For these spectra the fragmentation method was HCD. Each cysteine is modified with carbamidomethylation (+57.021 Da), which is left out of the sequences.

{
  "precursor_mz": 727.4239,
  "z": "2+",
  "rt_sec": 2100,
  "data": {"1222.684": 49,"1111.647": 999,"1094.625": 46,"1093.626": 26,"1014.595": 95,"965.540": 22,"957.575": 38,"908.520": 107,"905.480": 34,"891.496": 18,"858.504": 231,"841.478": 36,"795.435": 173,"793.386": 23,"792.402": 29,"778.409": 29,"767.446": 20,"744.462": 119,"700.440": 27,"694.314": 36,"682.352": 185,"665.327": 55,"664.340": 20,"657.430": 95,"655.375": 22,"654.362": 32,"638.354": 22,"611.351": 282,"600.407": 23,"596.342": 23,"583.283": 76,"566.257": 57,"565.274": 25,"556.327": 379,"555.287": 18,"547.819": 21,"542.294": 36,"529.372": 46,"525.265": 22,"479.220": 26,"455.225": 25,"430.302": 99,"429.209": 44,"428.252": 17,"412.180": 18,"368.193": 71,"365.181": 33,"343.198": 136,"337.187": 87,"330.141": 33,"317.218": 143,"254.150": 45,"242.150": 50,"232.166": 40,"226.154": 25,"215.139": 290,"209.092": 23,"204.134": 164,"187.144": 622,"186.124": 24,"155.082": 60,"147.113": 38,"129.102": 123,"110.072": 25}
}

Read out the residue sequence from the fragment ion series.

The precursor m/z of 727.4239 at charge 2+ translates to a neutral mass of 1452.833 Da.

y ladder as read from the C-terminus, with water plus a proton (19.018) as the base:
y1 147.113: +128.095 = K
y2 204.134: +57.021 = G
y3 317.218: +113.084 = L/I
y4 430.302: +113.084 = L/I
y5 529.372: +99.070 = V
y6 600.407: +71.035 = A
y7 657.430: +57.023 = G
y8 744.462: +87.032 = S
y9 858.504: +114.042 = N
y10 957.575: +99.071 = V
y11 1014.595: +57.020 = G
y12 1111.647: +97.052 = P
Gap between the last y ion and the whole peptide (MH+): 342.19 = tentatively R + W, order unknown

Starting from a proton (1.007), the b series reads from the N-terminus:
b2 215.139: +214.132 = tentatively L/I + T, order unknown
b3 343.198: +128.059 = Q
b ion 596.342: +253.144 = tentatively P + R, order unknown

From these steps alone: {214.132}QPGVNSGAVLLGK. I and L are not distinguished.

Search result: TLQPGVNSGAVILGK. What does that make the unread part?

TL weighs 214.132, for the gap of 214.132.
The whole peptide comes to 1452.830 Da, against 1452.833 measured.

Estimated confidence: 99%
Matched peaks: [(129.102, "y_1-H2O"), (147.113, "y_1"), (155.082, "internal PG"), (186.124, "y_2-H2O"), (187.144, "a_2"), (204.134, "y_2"), (215.139, "b_2"), (242.150, "internal LQ"), (254.150, "internal PGV"), (317.218, "y_3"), (330.141, "internal NSGA"), (343.198, "b_3"), (368.193, "internal PGVN"), (430.302, "y_4"), (455.225, "internal PGVNS"), (529.372, "y_5"), (547.819, "y_12-NH3^2"), (556.327, "y_12^2"), (596.342, "b_6"), (600.407, "y_6"), (611.351, "y_13-H2O^2"), (657.430, "y_7"), (744.462, "y_8"), (841.478, "y_9-NH3"), (858.504, "y_9"), (957.575, "y_10"), (1014.595, "y_11"), (1094.625, "y_12-NH3"), (1111.647, "y_12"), (1222.684, "y_13-NH3")]